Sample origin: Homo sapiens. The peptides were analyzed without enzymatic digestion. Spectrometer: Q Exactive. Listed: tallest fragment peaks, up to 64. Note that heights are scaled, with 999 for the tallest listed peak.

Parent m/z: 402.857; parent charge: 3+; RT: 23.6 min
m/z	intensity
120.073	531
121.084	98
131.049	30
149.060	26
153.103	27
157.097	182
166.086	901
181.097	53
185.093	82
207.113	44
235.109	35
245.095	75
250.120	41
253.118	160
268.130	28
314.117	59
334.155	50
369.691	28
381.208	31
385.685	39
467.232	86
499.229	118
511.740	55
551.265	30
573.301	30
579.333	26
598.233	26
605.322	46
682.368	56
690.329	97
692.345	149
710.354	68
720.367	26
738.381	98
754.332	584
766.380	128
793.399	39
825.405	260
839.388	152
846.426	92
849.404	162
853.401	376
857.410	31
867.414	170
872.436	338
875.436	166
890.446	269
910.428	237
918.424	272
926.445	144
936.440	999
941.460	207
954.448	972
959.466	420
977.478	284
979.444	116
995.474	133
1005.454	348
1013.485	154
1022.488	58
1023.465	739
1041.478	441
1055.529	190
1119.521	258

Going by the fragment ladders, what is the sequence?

The precursor, m/z 402.857 with charge state 3+, has neutral mass 1205.549 Da.

y ions, from the C-terminus, starting at water plus a proton (19.018):
y1 166.086: +147.068 = F
y2 253.118: +87.032 = S
y? 738.381: +485.263 = a stretch of undetermined residues
y? 875.436: +137.055 = H
y? 1119.521: +244.085 = a gap consistent with D + E, or M(+15.99) + P
Subtract the last y ion from the whole peptide (MH+): 87.04 = S

b ions read from the N-terminal end; the starting point is a proton (1.007):
b2 185.093: +184.086 = a gap consistent with P + S
b? 598.233: +413.140 = a stretch of undetermined residues
b? 754.332: +156.099 = R
b? 853.401: +99.069 = V
b? 954.448: +101.047 = T
b? 1041.478: +87.030 = S
Mass difference, last b ion to MH+ minus H2O: 147.07 = F

Given the precursor mass, the b ion at 185.093 and the y ion at 1119.521 break bonds that are 97.05 apart: P
Given the precursor mass, the b ion at 185.093 and the y ion at 875.436 break bonds that are 147.03 apart: M(+15.99)
Given the precursor mass, the b ion at 598.233 and the y ion at 738.381 break bonds that are 129.05 apart: E

The matched peptide is SPM(+15.99)HERVTSF, calculated mass 1205.550 Da.

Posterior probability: 99%
Fragment matches: {"936.440": "b8-H2O", "954.448": "b8", "166.086": "y1", "1023.465": "b9-H2O", "754.332": "b6", "1041.478": "b9", "853.401": "b7", "1005.454": "y8-NH3", "977.478": "b9-CH4SO", "890.446": "b8-CH4SO", "825.405": "a7", "1119.521": "y9", "1055.529": "y9-CH4SO", "157.097": "a2", "875.436": "y7", "253.118": "y2", "1013.485": "a9", "738.381": "y6", "690.329": "b6-CH4SO", "185.093": "b2", "245.095": "internal PM(+15.99)", "314.117": "b3-H2O", "511.740": "y8^2+", "235.109": "y2-H2O", "551.265": "y9-H2O^2+", "268.130": "b3-CH4SO", "369.691": "y6^2+", "598.233": "b5", "720.367": "y6-H2O"}